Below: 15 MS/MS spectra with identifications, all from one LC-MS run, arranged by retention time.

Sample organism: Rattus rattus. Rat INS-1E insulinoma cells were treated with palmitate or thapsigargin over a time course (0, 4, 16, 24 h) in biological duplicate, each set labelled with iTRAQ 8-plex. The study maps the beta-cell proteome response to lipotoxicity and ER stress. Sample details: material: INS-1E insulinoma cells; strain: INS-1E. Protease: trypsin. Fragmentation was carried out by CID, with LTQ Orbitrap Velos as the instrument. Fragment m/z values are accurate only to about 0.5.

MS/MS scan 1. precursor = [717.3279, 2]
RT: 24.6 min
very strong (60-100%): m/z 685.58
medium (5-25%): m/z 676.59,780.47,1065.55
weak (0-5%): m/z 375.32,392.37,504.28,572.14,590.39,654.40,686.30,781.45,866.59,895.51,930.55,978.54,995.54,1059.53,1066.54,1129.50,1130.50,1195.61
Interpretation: [iTRAQ8plex]-SM[Oxidation]DFEEAER, probability 90%
Formula: C52[13C]7H92N15[15N]O23S
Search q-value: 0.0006
Order taken from the database: M2-D3, F4-E5, A7-R9
Fragment ions:
| m/z | ion |
|---|---|
| 375.32 | y3 |
| 392.37 | b1 |
| 504.28 | y4 |
| 654.40 | b3 |
| 780.47 | y6 |
| 781.45 | y6 isotope |
| 930.55 | b5 |
| 1059.53 | b6 |

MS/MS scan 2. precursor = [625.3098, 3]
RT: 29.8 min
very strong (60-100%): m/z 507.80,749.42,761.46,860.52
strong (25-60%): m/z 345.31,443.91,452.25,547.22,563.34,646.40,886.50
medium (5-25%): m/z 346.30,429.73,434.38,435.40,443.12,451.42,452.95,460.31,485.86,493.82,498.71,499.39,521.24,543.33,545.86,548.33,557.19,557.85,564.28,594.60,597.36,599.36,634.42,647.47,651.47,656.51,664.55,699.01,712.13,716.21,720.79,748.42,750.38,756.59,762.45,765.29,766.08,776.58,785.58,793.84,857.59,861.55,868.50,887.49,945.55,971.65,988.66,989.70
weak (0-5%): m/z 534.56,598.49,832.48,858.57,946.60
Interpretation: [iTRAQ8plex]-EEADHQVDVSDGIR, probability 99%
Formula: C70[13C]7H124N23[15N]O30
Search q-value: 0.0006
Order taken from the database: I13-R14
Fragment ions:
| m/z | ion |
|---|---|
| 345.31 | y3 |
| 434.38 | b1 |
| 435.40 | b1 isotope |
| 443.91 | b5++ |
| 460.31 | y4 |
| 485.86 | y9-H2O++ |
| 507.80 | b6++ |
| 547.22 | y5 |
| 563.34 | b2 or y10++ |
| 634.42 | b3 |
| 646.40 | y6 |
| 647.47 | y6 isotope |
| 656.51 | y12++ |
| 664.55 | b9++ |
| 749.42 | b4 |
| 750.38 | b4 isotope |
| 756.59 | b11-H2O++ |
| 761.46 | y7 |
| 762.45 | y7 isotope |
| 765.29 | b11++ |
| 793.84 | b12++ |
| 860.52 | y8 |
| 861.55 | y8 isotope |
| 868.50 | b5-H2O |
| 886.50 | b5 |
| 887.49 | b5 isotope |
| 988.66 | y9 |
| 989.70 | y9 isotope |

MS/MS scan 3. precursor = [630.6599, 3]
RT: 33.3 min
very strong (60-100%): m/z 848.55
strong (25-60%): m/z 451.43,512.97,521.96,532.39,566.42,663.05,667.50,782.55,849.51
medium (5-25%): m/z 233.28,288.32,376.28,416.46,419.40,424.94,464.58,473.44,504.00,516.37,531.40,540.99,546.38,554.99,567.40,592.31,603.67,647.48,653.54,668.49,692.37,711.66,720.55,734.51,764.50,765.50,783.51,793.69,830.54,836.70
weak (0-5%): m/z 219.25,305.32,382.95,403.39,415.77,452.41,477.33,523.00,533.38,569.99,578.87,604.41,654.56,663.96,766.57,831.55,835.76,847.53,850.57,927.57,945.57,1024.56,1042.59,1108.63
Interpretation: [iTRAQ8plex]-NIDSNPYDTDK[iTRAQ8plex], probability 99%
Formula: C67[13C]14H128N20[15N]2O29
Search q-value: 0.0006
Order taken from the database: P6-Y7
Fragment ions:
| m/z | ion |
|---|---|
| 415.77 | b5-H2O++ |
| 419.40 | b1 |
| 424.94 | b5++ |
| 451.43 | y1 |
| 452.41 | y1 isotope |
| 473.44 | y5++ or b6++ |
| 512.97 | y6-H2O++ |
| 521.96 | y6++ |
| 532.39 | b2 |
| 533.38 | b2 isotope |
| 554.99 | b7++ |
| 566.42 | y2 |
| 567.40 | y2 isotope |
| 578.87 | y7++ |
| 647.48 | b3 |
| 663.05 | b9++ |
| 667.50 | y3 |
| 668.49 | y3 isotope |
| 720.55 | b10++ |
| 734.51 | b4 |
| 764.50 | y4-H2O |
| 782.55 | y4 |
| 783.51 | y4 isotope |
| 830.54 | b5-H2O |
| 848.55 | b5 |
| 849.51 | b5 isotope |
| 1042.59 | y6 |
| 1108.63 | b7 |

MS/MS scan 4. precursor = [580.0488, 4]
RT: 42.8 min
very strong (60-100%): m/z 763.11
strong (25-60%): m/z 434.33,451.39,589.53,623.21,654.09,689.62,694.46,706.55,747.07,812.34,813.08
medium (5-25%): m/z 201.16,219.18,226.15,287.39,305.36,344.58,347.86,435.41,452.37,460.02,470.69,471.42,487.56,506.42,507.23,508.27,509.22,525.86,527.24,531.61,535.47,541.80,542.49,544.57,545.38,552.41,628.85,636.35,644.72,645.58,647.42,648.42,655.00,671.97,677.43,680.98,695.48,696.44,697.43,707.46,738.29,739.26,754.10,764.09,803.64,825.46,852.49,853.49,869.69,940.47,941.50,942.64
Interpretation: [iTRAQ8plex]-EFDEDAEDRLVNEK[iTRAQ8plex], probability 99%
Formula: C85[13C]14H157N25[15N]2O36
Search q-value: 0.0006
Order taken from the database: F2-D3, D8-R9
Fragment ions:
| m/z | ion |
|---|---|
| 347.86 | y3++ |
| 434.33 | b1 |
| 435.41 | b1 isotope |
| 451.39 | y1 |
| 452.37 | y1 isotope |
| 506.42 | b6++ |
| 589.53 | y7++ |
| 654.09 | y8++ |
| 677.43 | y3-NH3 |
| 689.62 | y9++ |
| 694.46 | y3 |
| 695.48 | y3 isotope |
| 696.44 | b3 |
| 706.55 | b9++ |
| 747.07 | y10++ |
| 763.11 | b10++ |
| 803.64 | b11-H2O++ |
| 812.34 | b11++ |
| 825.46 | b4 |
| 869.69 | b12++ |
| 940.47 | b5 |
| 941.50 | b5 isotope |

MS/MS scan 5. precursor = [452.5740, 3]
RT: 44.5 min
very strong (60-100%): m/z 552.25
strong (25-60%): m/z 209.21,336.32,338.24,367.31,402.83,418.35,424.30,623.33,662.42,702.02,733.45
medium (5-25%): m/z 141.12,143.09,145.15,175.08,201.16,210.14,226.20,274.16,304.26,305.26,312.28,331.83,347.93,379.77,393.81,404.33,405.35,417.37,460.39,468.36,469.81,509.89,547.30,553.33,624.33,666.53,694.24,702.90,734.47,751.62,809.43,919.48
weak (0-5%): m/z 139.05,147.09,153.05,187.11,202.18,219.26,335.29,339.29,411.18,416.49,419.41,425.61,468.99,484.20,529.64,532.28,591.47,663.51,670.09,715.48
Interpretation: [iTRAQ8plex]-LEDAADVYR, probability 99%
Formula: C52[13C]7H94N15[15N]O20
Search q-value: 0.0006
Order taken from the database: none
Fragment ions:
| m/z | ion |
|---|---|
| 175.08 | y1 |
| 219.26 | y3++ |
| 312.28 | y5++ |
| 331.83 | b3++ |
| 338.24 | y2 |
| 347.93 | y6++ |
| 367.31 | b4++ |
| 393.81 | b5-H2O++ |
| 402.83 | b5++ |
| 418.35 | b1 |
| 419.41 | b1 isotope |
| 460.39 | b6++ |
| 469.81 | y8++ |
| 509.89 | b7++ |
| 547.30 | b2 |
| 552.25 | y4 |
| 553.33 | y4 isotope |
| 591.47 | b8++ |
| 623.33 | y5 |
| 624.33 | y5 isotope |
| 662.42 | b3 |
| 663.51 | b3 isotope |
| 733.45 | b4 |
| 734.47 | b4 isotope |
| 809.43 | y7 |
| 919.48 | b6 |

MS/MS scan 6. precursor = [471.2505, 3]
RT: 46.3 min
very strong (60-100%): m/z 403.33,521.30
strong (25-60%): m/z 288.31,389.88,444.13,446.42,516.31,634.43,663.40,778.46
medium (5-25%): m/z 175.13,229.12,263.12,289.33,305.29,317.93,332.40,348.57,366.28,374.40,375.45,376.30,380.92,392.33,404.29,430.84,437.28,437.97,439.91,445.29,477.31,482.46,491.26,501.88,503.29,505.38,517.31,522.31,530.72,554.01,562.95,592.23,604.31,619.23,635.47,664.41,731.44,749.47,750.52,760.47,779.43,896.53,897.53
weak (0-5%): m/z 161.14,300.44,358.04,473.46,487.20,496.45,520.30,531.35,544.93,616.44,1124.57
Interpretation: [iTRAQ8plex]-SELDM[Oxidation]LDIR, probability 99%
Formula: C52[13C]7H102N15[15N]O21S
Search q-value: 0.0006
Order taken from the database: none
Fragment ions:
| m/z | ion |
|---|---|
| 175.13 | y1 |
| 288.31 | y2 |
| 332.40 | y5++ |
| 366.28 | b4-H2O++ |
| 375.45 | b4++ |
| 380.92 | y6-H2O++ |
| 389.88 | y6++ |
| 392.33 | b1 |
| 403.33 | y3 |
| 404.29 | y3 isotope |
| 437.28 | y7-H2O++ |
| 439.91 | b5-H2O++ |
| 446.42 | y7++ |
| 496.45 | b6-H2O++ |
| 501.88 | y8-H2O++ |
| 503.29 | b2-H2O |
| 505.38 | b6++ |
| 516.31 | y4 |
| 517.31 | y4 isotope |
| 521.30 | b2 |
| 522.31 | b2 isotope |
| 554.01 | b7-H2O++ |
| 562.95 | b7++ |
| 616.44 | b3-H2O |
| 634.43 | b3 |
| 635.47 | b3 isotope |
| 663.40 | y5 |
| 664.41 | y5 isotope |
| 731.44 | b4-H2O |
| 749.47 | b4 |
| 750.52 | b4 isotope |
| 760.47 | y6-H2O |
| 778.46 | y6 |
| 779.43 | y6 isotope |
| 896.53 | b5 |
| 897.53 | b5 isotope |
| 1124.57 | b7 |

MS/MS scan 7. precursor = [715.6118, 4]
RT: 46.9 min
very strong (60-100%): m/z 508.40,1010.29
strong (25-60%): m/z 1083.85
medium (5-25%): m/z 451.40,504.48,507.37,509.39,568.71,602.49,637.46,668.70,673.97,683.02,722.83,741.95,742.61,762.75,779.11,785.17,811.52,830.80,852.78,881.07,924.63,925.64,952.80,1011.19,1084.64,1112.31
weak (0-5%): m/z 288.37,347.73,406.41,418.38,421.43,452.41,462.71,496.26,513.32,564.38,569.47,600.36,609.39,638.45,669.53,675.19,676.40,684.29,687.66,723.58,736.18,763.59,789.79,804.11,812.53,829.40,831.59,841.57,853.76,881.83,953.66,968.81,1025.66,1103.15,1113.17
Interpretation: [iTRAQ8plex]-DYEVITEQQIHQDDFGEGK[iTRAQ8plex], probability 99%
Formula: C111[13C]14H191N31[15N]2O43
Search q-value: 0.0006
Order taken from the database: D1-V4, E7-I10, Q12-D13
Fragment ions:
| m/z | ion |
|---|---|
| 451.40 | y1 |
| 452.41 | y1 isotope |
| 508.40 | y2 |
| 509.39 | y2 isotope |
| 600.36 | y8++ |
| 637.46 | y3 |
| 638.45 | y3 isotope |
| 762.75 | b10++ |
| 811.52 | b4 |
| 812.53 | b4 isotope |
| 841.57 | y5 |
| 924.63 | b5 |
| 925.64 | b5 isotope |
| 952.80 | b13++ |
| 1010.29 | b14++ |
| 1025.66 | b6 |
| 1083.85 | b15++ |
| 1112.31 | b16++ |

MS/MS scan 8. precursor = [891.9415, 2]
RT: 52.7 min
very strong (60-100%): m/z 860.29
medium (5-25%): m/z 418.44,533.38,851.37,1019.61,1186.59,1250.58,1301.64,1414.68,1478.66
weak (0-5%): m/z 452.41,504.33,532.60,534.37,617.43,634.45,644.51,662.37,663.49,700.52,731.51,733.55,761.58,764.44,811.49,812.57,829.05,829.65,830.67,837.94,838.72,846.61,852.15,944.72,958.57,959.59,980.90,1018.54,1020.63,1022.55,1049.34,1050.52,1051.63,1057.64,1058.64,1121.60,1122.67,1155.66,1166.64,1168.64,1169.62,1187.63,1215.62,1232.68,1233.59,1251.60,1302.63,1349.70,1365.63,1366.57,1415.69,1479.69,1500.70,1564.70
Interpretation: [iTRAQ8plex]-IDEVEEM[Oxidation]LTNNR, probability 99%
Formula: C66[13C]7H123N20[15N]O28S
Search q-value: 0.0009
Order taken from the database: T9-R12
Fragment ions:
| m/z | ion |
|---|---|
| 418.44 | b1 |
| 504.33 | y4 |
| 533.38 | b2 |
| 534.37 | b2 isotope |
| 662.37 | b3 |
| 663.49 | b3 isotope |
| 761.58 | b4 |
| 1019.61 | b6 |
| 1020.63 | b6 isotope |
| 1022.55 | y8 |
| 1166.64 | b7 |
| 1250.58 | y10 |
| 1251.60 | y10 isotope |
| 1365.63 | y11 |
| 1366.57 | y11 isotope |

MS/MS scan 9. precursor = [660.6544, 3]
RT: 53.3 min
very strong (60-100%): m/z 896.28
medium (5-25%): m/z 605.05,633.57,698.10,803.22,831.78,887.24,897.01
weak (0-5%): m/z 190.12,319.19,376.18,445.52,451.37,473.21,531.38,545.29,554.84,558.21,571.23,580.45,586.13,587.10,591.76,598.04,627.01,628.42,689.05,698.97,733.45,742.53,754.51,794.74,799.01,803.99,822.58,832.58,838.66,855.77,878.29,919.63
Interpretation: [Acetyl]-M[Oxidation]EGPLSVFGDRSTGEAIR, probability 99%
Formula: C83H134N24O30S
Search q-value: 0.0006
Order taken from the database: P4-L5, S6-V7, G9-R18
Fragment ions:
| m/z | ion |
|---|---|
| 190.12 | b1 |
| 376.18 | b3 |
| 531.38 | y10++ |
| 598.04 | y17+++ |
| 605.05 | y11++ |
| 628.42 | y6-H2O |
| 698.10 | y13++ |
| 803.22 | y15++ |
| 831.78 | y16++ |
| 887.24 | y17-H2O++ |
| 896.28 | y17++ |

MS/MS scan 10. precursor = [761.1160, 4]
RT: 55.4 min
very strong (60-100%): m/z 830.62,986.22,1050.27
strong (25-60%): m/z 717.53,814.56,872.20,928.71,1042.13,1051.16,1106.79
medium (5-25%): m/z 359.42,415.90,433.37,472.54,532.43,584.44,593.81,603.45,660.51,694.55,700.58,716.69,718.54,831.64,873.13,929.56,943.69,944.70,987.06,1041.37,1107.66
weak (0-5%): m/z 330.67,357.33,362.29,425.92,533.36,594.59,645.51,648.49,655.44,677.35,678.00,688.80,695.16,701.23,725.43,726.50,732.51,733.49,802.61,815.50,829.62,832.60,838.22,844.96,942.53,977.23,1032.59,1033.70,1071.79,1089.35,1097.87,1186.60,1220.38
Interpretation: [iTRAQ8plex]-GAVAGGLIQDLDNC[Carbamidomethyl]SVM[Oxidation]AVDC[Carbamidomethyl]EDRR, probability 99%
Formula: C115[13C]7H205N38[15N]O45S3
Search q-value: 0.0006
Order taken from the database: N13-C14, S15-V16, M17-R25
Fragment ions:
| m/z | ion |
|---|---|
| 362.29 | b1 |
| 415.90 | b7++ |
| 433.37 | b2 |
| 472.54 | b8++ |
| 532.43 | b3 |
| 533.36 | b3 isotope |
| 584.44 | y9++ |
| 603.45 | b4 |
| 660.51 | b5 |
| 677.35 | y11++ |
| 700.58 | y17+++ |
| 717.53 | b6 |
| 718.54 | b6 isotope |
| 802.61 | a7 |
| 814.56 | y13++ |
| 830.62 | b7 |
| 831.64 | b7 isotope |
| 872.20 | y14++ |
| 928.71 | y15++ |
| 943.69 | b8 |
| 944.70 | b8 isotope |
| 986.22 | y16++ |
| 1050.27 | y17++ |
| 1071.79 | b9 |
| 1106.79 | y18++ |

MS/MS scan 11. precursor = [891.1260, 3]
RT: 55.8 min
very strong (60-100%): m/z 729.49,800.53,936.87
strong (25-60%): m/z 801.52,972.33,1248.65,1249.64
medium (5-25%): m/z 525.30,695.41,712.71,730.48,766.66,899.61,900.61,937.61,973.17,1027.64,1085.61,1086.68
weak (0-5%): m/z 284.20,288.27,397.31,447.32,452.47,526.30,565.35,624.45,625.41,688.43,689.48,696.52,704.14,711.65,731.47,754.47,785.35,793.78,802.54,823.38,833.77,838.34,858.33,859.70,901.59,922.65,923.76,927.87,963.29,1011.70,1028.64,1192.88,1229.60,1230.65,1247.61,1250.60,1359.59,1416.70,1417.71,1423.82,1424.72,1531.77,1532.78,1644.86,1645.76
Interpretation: [iTRAQ8plex]-FINNEYYPADLQVAPTQDLR, probability 99%
Formula: C114[13C]7H183N30[15N]O37
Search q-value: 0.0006
Order taken from the database: F1-N4, P8-D10, P15-D18, L19-R20
Fragment ions:
| m/z | ion |
|---|---|
| 288.27 | y2 |
| 397.31 | b4++ |
| 712.71 | y13++ |
| 729.49 | y6 |
| 730.48 | y6 isotope |
| 766.66 | b10++ |
| 800.53 | y7 |
| 801.52 | y7 isotope |
| 899.61 | y8 |
| 900.61 | y8 isotope |
| 922.65 | b5 |
| 923.76 | b5 isotope |
| 936.87 | b13++ |
| 972.33 | b14++ |
| 1027.64 | y9 |
| 1028.64 | y9 isotope |
| 1085.61 | b6 |
| 1086.68 | b6 isotope |
| 1248.65 | b7 |
| 1249.64 | b7 isotope |
| 1423.82 | y13 |
| 1424.72 | y13 isotope |
| 1531.77 | b10 |
| 1532.78 | b10 isotope |
| 1644.86 | b11 |
| 1645.76 | b11 isotope |

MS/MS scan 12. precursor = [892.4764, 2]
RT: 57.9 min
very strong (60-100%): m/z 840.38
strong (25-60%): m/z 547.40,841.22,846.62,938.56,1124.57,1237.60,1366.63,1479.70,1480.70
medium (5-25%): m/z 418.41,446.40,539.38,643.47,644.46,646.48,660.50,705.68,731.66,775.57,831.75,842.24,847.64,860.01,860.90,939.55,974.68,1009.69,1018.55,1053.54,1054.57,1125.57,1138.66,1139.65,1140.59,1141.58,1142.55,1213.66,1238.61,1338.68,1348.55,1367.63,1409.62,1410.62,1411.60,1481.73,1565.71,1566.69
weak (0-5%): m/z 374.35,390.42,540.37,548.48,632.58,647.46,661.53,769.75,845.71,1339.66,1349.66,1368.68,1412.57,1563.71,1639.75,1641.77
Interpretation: [iTRAQ8plex]-LELADYEAESLAR, probability 90%
Formula: C71[13C]7H126N19[15N]O27
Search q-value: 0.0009
Order taken from the database: A8-E9, S10-R13
Fragment ions:
| m/z | ion |
|---|---|
| 390.42 | a1 |
| 418.41 | b1 |
| 446.40 | y4 |
| 547.40 | b2 |
| 548.48 | b2 isotope |
| 632.58 | a3 |
| 643.47 | b3-NH3 |
| 646.48 | y6 |
| 647.46 | y6 isotope |
| 660.50 | b3 |
| 661.53 | b3 isotope |
| 731.66 | b4 |
| 775.57 | y7 |
| 846.62 | b5 |
| 847.64 | b5 isotope |
| 938.56 | y8 |
| 939.55 | y8 isotope |
| 1009.69 | b6 |
| 1053.54 | y9 |
| 1054.57 | y9 isotope |
| 1124.57 | y10 |
| 1125.57 | y10 isotope |
| 1138.66 | b7 |
| 1139.65 | b7 isotope |
| 1237.60 | y11 |
| 1238.61 | y11 isotope |
| 1338.68 | b9 |
| 1339.66 | b9 isotope |
| 1366.63 | y12 |
| 1367.63 | y12 isotope |

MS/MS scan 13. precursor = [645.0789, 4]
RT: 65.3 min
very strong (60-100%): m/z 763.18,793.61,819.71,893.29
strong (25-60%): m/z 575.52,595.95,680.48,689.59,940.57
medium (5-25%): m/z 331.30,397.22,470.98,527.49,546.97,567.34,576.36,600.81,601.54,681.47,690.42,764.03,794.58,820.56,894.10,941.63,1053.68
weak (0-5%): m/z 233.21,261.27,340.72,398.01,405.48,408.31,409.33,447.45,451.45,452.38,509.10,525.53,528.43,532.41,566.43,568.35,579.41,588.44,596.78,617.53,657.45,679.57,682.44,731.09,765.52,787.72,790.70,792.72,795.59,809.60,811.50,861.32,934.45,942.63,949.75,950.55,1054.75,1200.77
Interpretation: [iTRAQ8plex]-FDLIFLM[Oxidation]LDPQDEAYDRR, probability 99%
Formula: C109[13C]7H177N28[15N]O35S
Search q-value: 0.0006
Order taken from the database: F1-D2, L8-D9, P10-D12, E13-D16
Fragment ions:
| m/z | ion |
|---|---|
| 331.30 | y2 |
| 470.98 | b5++ |
| 546.97 | y13+++ |
| 567.34 | b2 |
| 568.35 | b2 isotope |
| 575.52 | y9++ |
| 595.95 | y14+++ |
| 680.48 | b3 or y5 |
| 689.59 | y11++ |
| 763.18 | y12++ |
| 793.61 | b4 |
| 794.58 | b4 isotope |
| 809.60 | y6 |
| 819.71 | y13++ |
| 893.29 | y14++ |
| 940.57 | b5 or b13-H2O++ |
| 1053.68 | b6 |
| 1054.75 | b6 isotope |
| 1200.77 | b7 |

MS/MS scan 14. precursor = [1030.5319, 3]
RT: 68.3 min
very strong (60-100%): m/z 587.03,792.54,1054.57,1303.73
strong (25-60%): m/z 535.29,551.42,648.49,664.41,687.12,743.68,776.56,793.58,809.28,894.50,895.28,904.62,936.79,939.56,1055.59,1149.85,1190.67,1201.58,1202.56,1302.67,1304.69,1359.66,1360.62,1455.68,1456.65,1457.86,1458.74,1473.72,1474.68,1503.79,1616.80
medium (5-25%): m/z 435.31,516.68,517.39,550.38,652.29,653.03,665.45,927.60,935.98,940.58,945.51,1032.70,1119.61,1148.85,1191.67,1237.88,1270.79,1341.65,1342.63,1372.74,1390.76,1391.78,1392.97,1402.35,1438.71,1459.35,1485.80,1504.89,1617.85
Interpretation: [iTRAQ8plex]-TEIQQQSALSLLNGTFDFQNDFLR, probability 99%
Formula: C130[13C]7H213N36[15N]O44
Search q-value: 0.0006
Order taken from the database: T1-E2, F22-L23
Fragment ions:
| m/z | ion |
|---|---|
| 435.31 | y3 |
| 517.39 | b2-H2O |
| 535.29 | b2 |
| 550.38 | y4 |
| 648.49 | b3 |
| 664.41 | y5 |
| 665.45 | y5 isotope |
| 776.56 | b4 |
| 792.54 | y6 |
| 793.58 | y6 isotope |
| 809.28 | b12++ |
| 904.62 | b5 |
| 935.98 | b15-H2O++ |
| 939.56 | y7 |
| 940.58 | y7 isotope |
| 945.51 | b15++ |
| 1032.70 | b6 |
| 1054.57 | y8 |
| 1055.59 | y8 isotope |
| 1119.61 | b7 |
| 1148.85 | y20-H2O++ |
| 1149.85 | b18++ |
| 1190.67 | b8 |
| 1191.67 | b8 isotope |
| 1201.58 | y9 |
| 1202.56 | y9 isotope |
| 1270.79 | b20++ |
| 1302.67 | y10 |
| 1303.73 | b9 |
| 1304.69 | b9 isotope |
| 1341.65 | y11-H2O |
| 1342.63 | y11-NH3 or y23++ |
| 1359.66 | y11 |
| 1360.62 | y11 isotope |
| 1372.74 | b10-H2O |
| 1390.76 | b10 |
| 1391.78 | b10 isotope |
| 1392.97 | b22-H2O++ |
| 1458.74 | b23++ |
| 1473.72 | y12 |
| 1474.68 | y12 isotope |
| 1485.80 | b11-H2O |
| 1503.79 | b11 |
| 1504.89 | b11 isotope |

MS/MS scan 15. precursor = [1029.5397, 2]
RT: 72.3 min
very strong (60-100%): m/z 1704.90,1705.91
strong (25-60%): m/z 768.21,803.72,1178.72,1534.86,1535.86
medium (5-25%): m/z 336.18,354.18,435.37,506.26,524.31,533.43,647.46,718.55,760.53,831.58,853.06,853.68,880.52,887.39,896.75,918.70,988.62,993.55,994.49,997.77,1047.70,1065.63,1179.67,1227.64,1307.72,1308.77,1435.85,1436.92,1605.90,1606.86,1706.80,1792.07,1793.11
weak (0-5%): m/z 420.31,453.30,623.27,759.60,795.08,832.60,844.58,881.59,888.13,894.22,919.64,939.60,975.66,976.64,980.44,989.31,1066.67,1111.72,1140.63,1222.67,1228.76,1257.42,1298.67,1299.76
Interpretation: [iTRAQ8plex]-DINLASFIEQVAVSM[Oxidation]T, probability 99%
Formula: C83[13C]7H148N21[15N]O30S
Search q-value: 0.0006
Order taken from the database: M15-T16
Fragment ions:
| m/z | ion |
|---|---|
| 336.18 | y3-H2O |
| 354.18 | y3 |
| 420.31 | b1 |
| 435.37 | y4-H2O |
| 453.30 | y4 |
| 506.26 | y5-H2O |
| 524.31 | y5 |
| 533.43 | b2 |
| 623.27 | y6 |
| 647.46 | b3 |
| 760.53 | b4 |
| 831.58 | b5 |
| 832.60 | b5 isotope |
| 880.52 | y8 |
| 881.59 | y8 isotope |
| 918.70 | b6 |
| 919.64 | b6 isotope |
| 975.66 | y9-H2O |
| 976.64 | y9-H2O isotope |
| 993.55 | y9 |
| 994.49 | y9 isotope |
| 1047.70 | b7-H2O |
| 1065.63 | b7 |
| 1066.67 | b7 isotope |
| 1140.63 | y10 |
| 1178.72 | b8 |
| 1179.67 | b8 isotope |
| 1227.64 | y11 |
| 1228.76 | y11 isotope |
| 1298.67 | y12 |
| 1299.76 | y12 isotope |
| 1307.72 | b9 |
| 1308.77 | b9 isotope |
| 1435.85 | b10 |
| 1436.92 | b10 isotope |
| 1534.86 | b11 |
| 1535.86 | b11 isotope |
| 1605.90 | b12 |
| 1606.86 | b12 isotope |
| 1704.90 | b13 |
| 1705.91 | b13 isotope |
| 1792.07 | b14 |
| 1793.11 | b14 isotope |